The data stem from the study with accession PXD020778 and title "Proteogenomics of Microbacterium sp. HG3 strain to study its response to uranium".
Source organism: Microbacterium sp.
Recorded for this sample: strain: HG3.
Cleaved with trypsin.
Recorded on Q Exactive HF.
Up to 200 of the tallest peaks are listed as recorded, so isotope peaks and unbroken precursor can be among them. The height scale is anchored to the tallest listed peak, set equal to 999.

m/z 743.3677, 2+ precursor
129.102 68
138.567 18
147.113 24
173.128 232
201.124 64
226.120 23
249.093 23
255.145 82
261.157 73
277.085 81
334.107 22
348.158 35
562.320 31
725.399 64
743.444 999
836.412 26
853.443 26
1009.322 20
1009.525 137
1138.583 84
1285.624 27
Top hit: SIM[+15.9949]EGVQYSTINK [99%]
Chemical formula: C63H104N16O23S
Monoisotopic mass: 1484.7181 Da
Mass error: +1.9 ppm
Intensity explained: 44%
Neutral mass: 1484.721 Da
Labelled peaks: 129.102 (y1-H2O) | 147.113 (y1) | 173.128 (a2) | 201.124 (b2) | 249.093 (M[+15.9949]E-CO internal) | 261.157 (y2) | 277.085 (M[+15.9949]E internal) | 334.107 (M[+15.9949]EG internal) | 348.158 (b3) | 562.320 (y5) | 836.412 (y7-NH3) | 853.443 (y7) | 1009.525 (y9) | 1138.583 (y10) | 1285.624 (y11)